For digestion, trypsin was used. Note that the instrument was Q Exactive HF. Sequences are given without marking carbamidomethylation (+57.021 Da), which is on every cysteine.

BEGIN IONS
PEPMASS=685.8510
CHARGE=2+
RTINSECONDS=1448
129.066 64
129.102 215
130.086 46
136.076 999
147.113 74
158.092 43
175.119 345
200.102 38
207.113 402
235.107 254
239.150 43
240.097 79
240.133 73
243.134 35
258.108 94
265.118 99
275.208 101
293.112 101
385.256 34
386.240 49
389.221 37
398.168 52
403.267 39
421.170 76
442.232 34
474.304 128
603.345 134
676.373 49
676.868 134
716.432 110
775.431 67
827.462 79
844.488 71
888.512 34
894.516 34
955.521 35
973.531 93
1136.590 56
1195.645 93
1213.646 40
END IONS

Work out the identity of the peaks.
{"y1": 147.11, "y2": 275.21, "y3": 403.27, "y4": 474.30, "y5": 603.35, "y6": 716.43, "y7": 844.49, "y8": 973.53, "y9": 1136.59, "b2": 235.11, "b3": 398.17, "y1-H2O": 129.10, "y1-NH3": 130.09, "y3-H2O": 385.26, "y3-NH3": 386.24, "y7-NH3": 827.46, "y8-H2O": 955.52, "a2": 207.11, "internal AQ": 200.10, "internal EQ-H2O": 240.10, "internal IE": 243.13, "internal EQ": 258.11, "internal YE-CO": 265.12, "internal YE": 293.11, "internal YEQ": 421.17, "internal QIEA": 442.23, "Y immonium": 136.08}

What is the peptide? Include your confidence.
YAYEQIEAQKK
Assignment confidence: 0.99
Lower-ranked matches: none found
Probably co-isolated: RTSHITVVVSDR (2+), giving y1 175.12, y7 775.43, y8 888.51, b8 894.52, b11 1195.65, y11 1213.65